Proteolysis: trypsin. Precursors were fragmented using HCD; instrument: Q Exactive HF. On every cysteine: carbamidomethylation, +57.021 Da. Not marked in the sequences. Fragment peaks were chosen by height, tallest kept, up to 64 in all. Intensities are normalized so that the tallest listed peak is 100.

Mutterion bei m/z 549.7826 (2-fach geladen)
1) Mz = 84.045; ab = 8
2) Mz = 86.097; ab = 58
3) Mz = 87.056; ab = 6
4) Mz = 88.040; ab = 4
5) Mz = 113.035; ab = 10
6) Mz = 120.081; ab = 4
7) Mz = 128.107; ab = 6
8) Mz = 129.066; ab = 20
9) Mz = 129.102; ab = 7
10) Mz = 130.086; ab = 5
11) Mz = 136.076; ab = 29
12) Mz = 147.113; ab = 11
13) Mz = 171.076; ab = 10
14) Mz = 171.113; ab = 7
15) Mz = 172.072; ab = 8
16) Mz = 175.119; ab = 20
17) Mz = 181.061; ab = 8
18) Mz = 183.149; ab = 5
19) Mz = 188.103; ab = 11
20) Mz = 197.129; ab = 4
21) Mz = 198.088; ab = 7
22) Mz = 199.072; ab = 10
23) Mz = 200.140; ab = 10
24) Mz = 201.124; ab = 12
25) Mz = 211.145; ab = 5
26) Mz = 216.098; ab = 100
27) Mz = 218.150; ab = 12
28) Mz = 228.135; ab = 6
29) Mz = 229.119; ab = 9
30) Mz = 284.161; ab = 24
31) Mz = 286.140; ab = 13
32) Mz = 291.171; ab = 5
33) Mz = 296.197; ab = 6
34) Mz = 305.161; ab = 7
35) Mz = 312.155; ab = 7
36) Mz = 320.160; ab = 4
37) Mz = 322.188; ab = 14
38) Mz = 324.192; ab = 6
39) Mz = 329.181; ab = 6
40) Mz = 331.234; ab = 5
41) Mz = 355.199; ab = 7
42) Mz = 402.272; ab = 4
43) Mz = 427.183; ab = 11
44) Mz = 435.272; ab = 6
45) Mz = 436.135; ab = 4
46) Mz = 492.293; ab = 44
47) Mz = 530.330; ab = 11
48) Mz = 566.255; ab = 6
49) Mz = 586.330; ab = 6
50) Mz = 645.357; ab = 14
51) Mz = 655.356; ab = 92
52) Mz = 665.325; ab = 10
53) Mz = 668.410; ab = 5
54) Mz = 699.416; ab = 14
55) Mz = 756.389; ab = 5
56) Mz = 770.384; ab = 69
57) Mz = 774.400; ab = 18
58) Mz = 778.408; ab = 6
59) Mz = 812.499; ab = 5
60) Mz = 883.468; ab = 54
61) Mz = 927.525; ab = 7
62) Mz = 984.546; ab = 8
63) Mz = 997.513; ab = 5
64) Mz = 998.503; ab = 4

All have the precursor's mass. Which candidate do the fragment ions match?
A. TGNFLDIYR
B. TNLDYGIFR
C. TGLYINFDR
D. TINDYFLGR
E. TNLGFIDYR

(B)
Count of matched b and y ions: 2 for A, 10 for B, 2 for C, 6 for D and 6 for E.

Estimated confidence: near certain
Annotated peaks: 86.10 immonium L/I, 87.06 immonium N, 88.04 immonium D, 120.08 immonium F, 136.08 immonium Y, 171.11 int GI, 175.12 y1, 188.10 a2, 198.09 b2-18, 199.07 b2-17, 200.14 int NL-28, 201.12 int LD-28, 216.10 b2, 228.14 int NL, 229.12 int LD, 305.16 y2-17, 312.16 b3-17, 322.19 y2, 329.18 b3, 427.18 b4-17, 435.27 y3, 492.29 y4, 655.36 y5, 770.38 y6, 883.47 y7, 997.51 y8